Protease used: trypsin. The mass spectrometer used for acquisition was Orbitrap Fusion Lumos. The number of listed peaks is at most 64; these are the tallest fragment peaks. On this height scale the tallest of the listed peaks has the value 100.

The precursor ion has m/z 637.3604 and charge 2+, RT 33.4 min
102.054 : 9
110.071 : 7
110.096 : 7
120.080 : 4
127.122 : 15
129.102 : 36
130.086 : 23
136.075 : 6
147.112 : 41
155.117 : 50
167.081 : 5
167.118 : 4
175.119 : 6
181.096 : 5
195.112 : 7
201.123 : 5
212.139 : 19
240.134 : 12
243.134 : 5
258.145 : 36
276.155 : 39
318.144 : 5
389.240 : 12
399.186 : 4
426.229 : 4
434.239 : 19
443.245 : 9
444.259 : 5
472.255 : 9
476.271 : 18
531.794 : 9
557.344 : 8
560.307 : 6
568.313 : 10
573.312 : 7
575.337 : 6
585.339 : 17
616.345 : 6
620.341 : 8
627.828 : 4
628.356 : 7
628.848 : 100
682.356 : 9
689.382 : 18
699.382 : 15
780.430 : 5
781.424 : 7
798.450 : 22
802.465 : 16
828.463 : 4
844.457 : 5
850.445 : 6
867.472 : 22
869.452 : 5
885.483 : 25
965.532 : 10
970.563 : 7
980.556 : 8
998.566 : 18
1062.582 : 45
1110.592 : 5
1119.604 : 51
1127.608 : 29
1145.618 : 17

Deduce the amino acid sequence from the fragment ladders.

Precursor: m/z 637.3604; charge: 2+; neutral mass: 1272.706 Da.

In the y series, reading runs from the C-terminus and begins at water plus a proton (19.018):
y1 147.112: +128.094 = K
y2 276.155: +129.043 = E
y3 389.240: +113.085 = L/I
y4 476.271: +87.031 = S
y5 575.337: +99.066 = V
y6 689.382: +114.045 = N
y7 802.465: +113.083 = L/I
y8 965.532: +163.067 = Y
y9 1062.582: +97.050 = P
y10 1119.604: +57.022 = G
Taking the last y ion from MH+ leaves 154.11 = K with the terminal +26.02

In the b series, reading runs from the N-terminus and begins at a proton (1.007):
b1 155.117: +154.110 = K with the terminal +26.02
b2 212.139: +57.022 = G
b4 472.255: +260.116 = a gap that could be L/I + M(+15.99), or P + Y
b5 585.339: +113.084 = L/I
b6 699.382: +114.043 = N
b7 798.450: +99.068 = V
b8 885.483: +87.033 = S
b9 998.566: +113.083 = L/I
b10 1127.608: +129.042 = E
Gap between the last b ion and the whole peptide (MH+, less water): 128.09 = K

With a calculated mass of 1272.708 Da, [+26.0157]-KGPYINVSLEK is the matched peptide. Caveat: nothing in these steps tells L from I.

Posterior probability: 90%
Annotation:
mz,ion
102.054,immonium E
127.122,a1
129.102,y1-H2O
130.086,y1-NH3
136.075,immonium Y
147.112,y1
155.117,b1
195.112,b2-NH3
201.123,SL internal
212.139,b2
243.134,LE internal
258.145,y2-H2O
276.155,y2
318.144,GPY internal
389.240,y3
434.239,b8-H2O^2+
443.245,b8^2+
444.259,a4
472.255,b4
476.271,y4
531.794,y9^2+
557.344,a5
560.307,y10^2+
568.313,b5-NH3
575.337,y5
585.339,b5
628.356,prec-H2O^2+
628.848,prec-NH3^2+
682.356,b6-NH3
689.382,y6
699.382,b6
781.424,b7-NH3
798.450,b7
802.465,y7
867.472,b8-H2O
885.483,b8
965.532,y8
980.556,b9-H2O
998.566,b9
1062.582,y9
1110.592,b10-NH3
1119.604,y10
1127.608,b10